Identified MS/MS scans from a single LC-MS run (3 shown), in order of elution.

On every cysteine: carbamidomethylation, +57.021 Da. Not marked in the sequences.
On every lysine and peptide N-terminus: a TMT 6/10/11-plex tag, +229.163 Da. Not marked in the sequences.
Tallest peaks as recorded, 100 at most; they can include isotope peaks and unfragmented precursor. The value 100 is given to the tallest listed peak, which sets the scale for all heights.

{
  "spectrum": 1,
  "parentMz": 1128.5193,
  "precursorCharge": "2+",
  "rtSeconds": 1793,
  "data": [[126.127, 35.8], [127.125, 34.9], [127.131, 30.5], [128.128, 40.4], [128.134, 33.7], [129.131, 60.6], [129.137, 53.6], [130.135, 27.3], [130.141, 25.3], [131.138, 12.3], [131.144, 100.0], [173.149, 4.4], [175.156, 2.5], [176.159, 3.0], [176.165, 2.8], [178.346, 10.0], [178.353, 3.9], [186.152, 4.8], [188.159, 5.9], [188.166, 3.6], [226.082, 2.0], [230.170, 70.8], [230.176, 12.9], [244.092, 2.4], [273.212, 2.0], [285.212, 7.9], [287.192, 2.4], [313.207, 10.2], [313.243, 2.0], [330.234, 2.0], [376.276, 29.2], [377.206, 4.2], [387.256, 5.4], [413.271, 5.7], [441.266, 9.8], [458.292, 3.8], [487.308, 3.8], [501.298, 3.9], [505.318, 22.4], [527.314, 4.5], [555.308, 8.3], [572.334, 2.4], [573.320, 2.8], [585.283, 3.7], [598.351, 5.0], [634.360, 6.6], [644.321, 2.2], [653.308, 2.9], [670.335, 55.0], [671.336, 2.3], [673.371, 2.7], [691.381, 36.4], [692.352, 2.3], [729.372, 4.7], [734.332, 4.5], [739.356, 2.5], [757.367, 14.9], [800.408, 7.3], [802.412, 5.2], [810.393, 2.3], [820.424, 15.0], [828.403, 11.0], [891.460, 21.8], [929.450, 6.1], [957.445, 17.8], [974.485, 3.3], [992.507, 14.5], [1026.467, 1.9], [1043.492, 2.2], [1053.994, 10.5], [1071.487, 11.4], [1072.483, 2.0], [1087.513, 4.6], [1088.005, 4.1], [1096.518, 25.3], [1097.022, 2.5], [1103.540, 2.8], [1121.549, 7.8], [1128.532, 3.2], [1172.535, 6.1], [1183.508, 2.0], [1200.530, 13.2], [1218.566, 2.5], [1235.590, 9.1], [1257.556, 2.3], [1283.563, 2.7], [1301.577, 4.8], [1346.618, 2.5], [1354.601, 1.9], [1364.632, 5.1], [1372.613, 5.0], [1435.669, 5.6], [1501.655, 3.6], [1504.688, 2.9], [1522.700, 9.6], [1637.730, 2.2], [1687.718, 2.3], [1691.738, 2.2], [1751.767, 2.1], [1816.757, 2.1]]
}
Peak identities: 126.127 is tag reporter; 127.125 is tag reporter; 127.131 is tag reporter; 128.128 is tag reporter; 128.134 is tag reporter; 129.131 is tag reporter; 129.137 is tag reporter; 130.135 is tag reporter; 130.141 is tag reporter; 131.138 is tag reporter; 131.144 is tag reporter; 230.170 is tag ion; 376.276 is y1; 377.206 is b1; 441.266 is b2-CH4SO; 487.308 is y2-H2O; 505.318 is y2; 555.308 is b3-CH4SO; 634.360 is y3; 670.335 is b4-CH4SO; 671.336 is b4-CH4SO iso1; 673.371 is y4-H2O; 691.381 is y4; 734.332 is b4; 757.367 is b5-CH4SO; 802.412 is y5-H2O; 820.424 is y5; 828.403 is b6-CH4SO; 891.460 is y6; 957.445 is b7-CH4SO; 992.507 is y7; 1071.487 is b8-CH4SO; 1072.483 is b8-CH4SO iso1; 1096.518 is precursor-CH4SO^2; 1097.022 is precursor-CH4SO^2 iso1; 1103.540 is y8-H2O; 1121.549 is y8; 1200.530 is b9-CH4SO; 1218.566 is y9-NH3; 1235.590 is y9; 1301.577 is b10-CH4SO; 1346.618 is y10-H2O; 1364.632 is y10; 1372.613 is b11-CH4SO; 1435.669 is y11; 1501.655 is b12-CH4SO; 1504.688 is y12-H2O; 1522.700 is y12; 1637.730 is y13; 1687.718 is b14-CH4SO; 1751.767 is y14; 1816.757 is b15-CH4SO
Potential peptides:
1. M(ox)QNDSAENETAEGEEK: 0.99
Mass error: -1.1 ppm; Matched intensity: 82%; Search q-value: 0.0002

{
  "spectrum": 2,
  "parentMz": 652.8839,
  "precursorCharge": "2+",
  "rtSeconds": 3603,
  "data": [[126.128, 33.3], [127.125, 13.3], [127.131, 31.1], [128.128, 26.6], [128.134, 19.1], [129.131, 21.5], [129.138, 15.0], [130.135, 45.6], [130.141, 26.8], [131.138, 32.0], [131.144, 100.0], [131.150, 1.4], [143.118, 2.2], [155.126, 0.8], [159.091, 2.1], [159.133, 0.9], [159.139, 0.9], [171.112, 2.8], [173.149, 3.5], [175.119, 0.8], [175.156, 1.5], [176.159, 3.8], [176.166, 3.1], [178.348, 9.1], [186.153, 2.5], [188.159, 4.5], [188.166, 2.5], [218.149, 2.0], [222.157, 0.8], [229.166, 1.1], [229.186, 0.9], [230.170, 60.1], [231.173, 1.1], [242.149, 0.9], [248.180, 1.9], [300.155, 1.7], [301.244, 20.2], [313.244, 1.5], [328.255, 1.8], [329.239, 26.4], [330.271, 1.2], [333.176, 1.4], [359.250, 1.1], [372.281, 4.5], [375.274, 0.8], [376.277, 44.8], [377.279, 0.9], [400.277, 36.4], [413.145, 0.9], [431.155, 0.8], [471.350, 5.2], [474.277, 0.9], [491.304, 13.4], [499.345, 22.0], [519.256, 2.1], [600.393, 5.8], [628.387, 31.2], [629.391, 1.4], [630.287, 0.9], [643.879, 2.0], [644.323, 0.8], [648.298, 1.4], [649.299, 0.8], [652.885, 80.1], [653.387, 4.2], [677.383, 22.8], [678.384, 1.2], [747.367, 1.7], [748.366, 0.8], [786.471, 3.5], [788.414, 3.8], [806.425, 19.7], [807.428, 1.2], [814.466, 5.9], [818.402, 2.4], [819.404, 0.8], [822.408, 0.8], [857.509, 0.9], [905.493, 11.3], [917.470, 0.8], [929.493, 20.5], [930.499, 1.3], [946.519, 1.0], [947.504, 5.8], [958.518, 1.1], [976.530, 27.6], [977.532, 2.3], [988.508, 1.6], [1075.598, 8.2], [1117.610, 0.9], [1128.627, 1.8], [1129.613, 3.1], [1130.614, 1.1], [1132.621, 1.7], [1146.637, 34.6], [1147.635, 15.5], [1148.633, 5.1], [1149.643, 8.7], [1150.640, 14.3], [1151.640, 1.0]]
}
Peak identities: 126.128 is tag reporter; 127.125 is tag reporter; 127.131 is tag reporter; 128.128 is tag reporter; 128.134 is tag reporter; 129.131 is tag reporter; 129.138 is tag reporter; 130.135 is tag reporter; 130.141 is tag reporter; 131.138 is tag reporter; 131.144 is tag reporter; 131.150 is tag reporter; 143.118 is int. AV-CO; 159.091 is W immonium; 171.112 is int. AV; 230.170 is tag ion; 231.173 is tag ion iso1; 300.155 is int. AVE; 301.244 is a1; 329.239 is b1; 359.250 is y1-NH3; 372.281 is a2; 376.277 is y1; 377.279 is y1 iso1; 400.277 is b2; 413.145 is int. EWD-H2O; 431.155 is int. EWD; 471.350 is a3; 474.277 is y2-NH3; 491.304 is y2; 499.345 is b3; 600.393 is a4; 628.387 is b4; 629.391 is b4 iso1; 643.879 is precursor-H2O^2; 652.885 is precursor^2; 653.387 is precursor^2 iso1; 677.383 is y3; 678.384 is y3 iso1; 786.471 is a5; 788.414 is y4-H2O; 806.425 is y4; 807.428 is y4 iso1; 814.466 is b5; 905.493 is y5; 929.493 is b6; 930.499 is b6 iso1; 958.518 is y6-H2O; 976.530 is y6; 977.532 is y6 iso1
Potential peptides:
1. VAVEWDK: 0.99
Mass error: -0.7 ppm; Matched intensity: 84%; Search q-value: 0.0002

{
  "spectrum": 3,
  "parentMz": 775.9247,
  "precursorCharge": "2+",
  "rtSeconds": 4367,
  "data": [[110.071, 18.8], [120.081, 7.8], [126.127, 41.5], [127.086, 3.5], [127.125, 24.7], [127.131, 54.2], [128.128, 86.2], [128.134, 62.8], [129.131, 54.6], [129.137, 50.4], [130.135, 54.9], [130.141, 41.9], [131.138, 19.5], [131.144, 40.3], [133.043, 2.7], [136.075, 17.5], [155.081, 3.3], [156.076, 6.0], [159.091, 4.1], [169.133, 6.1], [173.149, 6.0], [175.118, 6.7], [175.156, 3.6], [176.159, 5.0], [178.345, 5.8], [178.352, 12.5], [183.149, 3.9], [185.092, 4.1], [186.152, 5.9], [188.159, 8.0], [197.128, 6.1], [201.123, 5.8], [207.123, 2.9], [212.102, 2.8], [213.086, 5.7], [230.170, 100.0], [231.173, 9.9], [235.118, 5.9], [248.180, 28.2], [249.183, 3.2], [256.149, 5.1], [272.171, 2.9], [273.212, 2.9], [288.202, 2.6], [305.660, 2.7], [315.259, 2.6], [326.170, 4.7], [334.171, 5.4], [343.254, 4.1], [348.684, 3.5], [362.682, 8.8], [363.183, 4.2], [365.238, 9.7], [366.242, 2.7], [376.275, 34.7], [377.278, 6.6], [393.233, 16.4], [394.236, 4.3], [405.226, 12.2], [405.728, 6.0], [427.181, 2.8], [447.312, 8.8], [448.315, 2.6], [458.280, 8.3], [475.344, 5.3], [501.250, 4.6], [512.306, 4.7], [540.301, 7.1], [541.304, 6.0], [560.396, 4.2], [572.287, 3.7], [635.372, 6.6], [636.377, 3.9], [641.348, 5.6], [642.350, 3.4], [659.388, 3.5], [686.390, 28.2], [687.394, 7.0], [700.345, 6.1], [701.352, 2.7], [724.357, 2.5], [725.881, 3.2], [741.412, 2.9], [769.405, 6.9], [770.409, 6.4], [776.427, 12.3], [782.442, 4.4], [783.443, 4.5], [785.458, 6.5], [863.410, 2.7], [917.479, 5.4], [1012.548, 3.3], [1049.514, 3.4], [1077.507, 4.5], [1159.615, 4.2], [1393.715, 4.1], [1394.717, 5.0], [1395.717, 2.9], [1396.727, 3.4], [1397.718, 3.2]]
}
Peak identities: 120.081 is F immonium; 126.127 is tag reporter; 127.125 is tag reporter; 127.131 is tag reporter; 128.128 is tag reporter; 128.134 is tag reporter; 129.131 is tag reporter; 129.137 is tag reporter; 130.135 is tag reporter; 130.141 is tag reporter; 131.138 is tag reporter; 131.144 is tag reporter; 133.043 is C(cam) immonium; 136.075 is Y immonium; 230.170 is tag ion; 231.173 is tag ion iso1; 365.238 is a1; 366.242 is a1 iso1; 376.275 is y1; 377.278 is y1 iso1; 393.233 is b1; 394.236 is b1 iso1; 475.344 is y2; 512.306 is a2; 540.301 is b2; 635.372 is y3; 636.377 is y3 iso1; 641.348 is b3; 642.350 is b3 iso1; 741.412 is a4; 769.405 is b4; 770.409 is b4 iso1; 782.442 is y4
Potential peptides:
1. YFTQFCVK: 0.99
Mass error: -1.3 ppm; Matched intensity: 67%; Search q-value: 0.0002

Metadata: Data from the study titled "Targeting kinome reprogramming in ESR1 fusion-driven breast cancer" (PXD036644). The study's record names Homo sapiens and Mus musculus. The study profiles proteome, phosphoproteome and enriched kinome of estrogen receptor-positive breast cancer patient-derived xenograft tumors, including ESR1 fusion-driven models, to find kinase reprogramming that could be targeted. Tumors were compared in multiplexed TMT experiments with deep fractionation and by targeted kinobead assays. Cryo-pulverized tumors lysed in 8M urea, LysC/trypsin digested, TMT11 labelled, high-pH RP fractionated (96 to 25 fractions); Fe-NTA phosphopeptide enrichment; Easy-nLC 1200 with Orbitrap Fusion Lumos, HCD. Sample details: material: patient-derived xenograft tumor; clinical group: ER-positive breast cancer; fraction: 04. Protease: trypsin. Fragmentation technique: HCD.